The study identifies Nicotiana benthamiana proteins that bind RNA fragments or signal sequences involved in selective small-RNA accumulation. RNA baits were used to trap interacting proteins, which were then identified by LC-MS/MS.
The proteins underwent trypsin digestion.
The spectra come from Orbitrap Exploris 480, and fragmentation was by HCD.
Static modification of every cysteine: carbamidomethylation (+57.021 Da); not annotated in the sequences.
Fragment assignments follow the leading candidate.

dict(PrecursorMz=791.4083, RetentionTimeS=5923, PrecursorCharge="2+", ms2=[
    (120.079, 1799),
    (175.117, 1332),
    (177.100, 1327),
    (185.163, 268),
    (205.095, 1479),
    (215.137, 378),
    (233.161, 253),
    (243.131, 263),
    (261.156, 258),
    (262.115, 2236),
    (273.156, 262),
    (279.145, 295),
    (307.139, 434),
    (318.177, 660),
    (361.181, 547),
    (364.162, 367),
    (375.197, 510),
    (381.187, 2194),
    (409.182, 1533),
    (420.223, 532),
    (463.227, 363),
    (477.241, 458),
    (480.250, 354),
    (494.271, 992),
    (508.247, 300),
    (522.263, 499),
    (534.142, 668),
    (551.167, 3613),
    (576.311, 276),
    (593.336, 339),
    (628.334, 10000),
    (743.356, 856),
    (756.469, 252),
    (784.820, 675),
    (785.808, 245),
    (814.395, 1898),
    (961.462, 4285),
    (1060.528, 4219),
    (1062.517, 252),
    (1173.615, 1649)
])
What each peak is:
175.12	y_1 +R
361.18	y_3 +AD
628.33	y_6 +PAV
743.36	y_7 +D
814.40	y_8 +A
961.46	y_9 +F
1060.53	y_10 +V
1173.62	y_11 +I
205.10	b_2 +GF
262.12	b_3 +G
409.18	b_4 +F
522.26	b_5 +I
177.10	a_2
381.19	a_4
494.27	a_5
233.16	internal FI-28
261.16	internal FI
318.18	internal GFI
120.08	immonium F
Candidates, best first:
1) GFGFIVFADPAVADR | 0.99
Formula: C75H108N18O20
Calculated monoisotopic mass: 1580.7987 Da
Error: +2.1 ppm
Intensity explained: 77%
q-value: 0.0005
Order taken from the database: G1-F2, P10-V12, A13-D14